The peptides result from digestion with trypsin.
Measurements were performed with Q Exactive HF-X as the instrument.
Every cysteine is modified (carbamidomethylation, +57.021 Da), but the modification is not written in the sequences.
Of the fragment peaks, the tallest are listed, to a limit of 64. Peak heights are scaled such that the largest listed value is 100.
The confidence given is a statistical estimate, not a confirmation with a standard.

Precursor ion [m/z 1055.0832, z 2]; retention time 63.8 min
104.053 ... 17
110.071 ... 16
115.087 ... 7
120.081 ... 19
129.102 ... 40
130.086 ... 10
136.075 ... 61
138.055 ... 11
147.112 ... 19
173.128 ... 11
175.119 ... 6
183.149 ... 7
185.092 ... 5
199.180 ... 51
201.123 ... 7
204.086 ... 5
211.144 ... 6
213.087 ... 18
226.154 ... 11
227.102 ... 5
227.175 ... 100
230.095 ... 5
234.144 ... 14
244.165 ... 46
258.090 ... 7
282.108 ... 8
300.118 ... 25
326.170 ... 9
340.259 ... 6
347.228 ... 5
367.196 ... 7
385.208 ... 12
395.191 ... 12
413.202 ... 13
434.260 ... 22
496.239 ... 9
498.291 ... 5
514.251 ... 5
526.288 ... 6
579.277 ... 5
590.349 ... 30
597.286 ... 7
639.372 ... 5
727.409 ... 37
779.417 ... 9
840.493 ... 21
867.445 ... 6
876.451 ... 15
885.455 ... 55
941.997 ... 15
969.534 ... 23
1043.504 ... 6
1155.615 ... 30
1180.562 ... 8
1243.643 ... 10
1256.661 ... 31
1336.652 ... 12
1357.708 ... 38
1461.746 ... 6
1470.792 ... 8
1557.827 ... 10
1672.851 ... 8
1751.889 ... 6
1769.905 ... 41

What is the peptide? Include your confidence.
LLLPDSLTTWEIHGVSLSK
Match confidence: 99%

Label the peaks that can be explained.
110.071: Imm-H, 129.102: y1-H2O, 130.086: y1-NH3, 147.112: y1, 173.128: internal SL-CO, 183.149: internal LP-CO, 185.092: internal PD-CO, 199.180: a2, 201.123: internal SL, 211.144: internal LP, 213.087: internal PD, 227.175: b2, 234.144: y2, 282.108: internal PDS-H2O, 300.118: internal PDS, 326.170: internal LPD, 340.259: b3, 347.228: y3, 413.202: internal LPDS, 434.260: y4, 514.251: internal PDSLT, 590.349: y6, 639.372: b6, 727.409: y7, 779.417: y14^2, 840.493: y8, 876.451: y16-H2O^2, 885.455: y16^2, 941.997: y17^2, 969.534: y9, 1155.615: y10, 1256.661: y11, 1357.708: y12, 1470.792: y13, 1557.827: y14, 1672.851: y15, 1751.889: y16-H2O, 1769.905: y16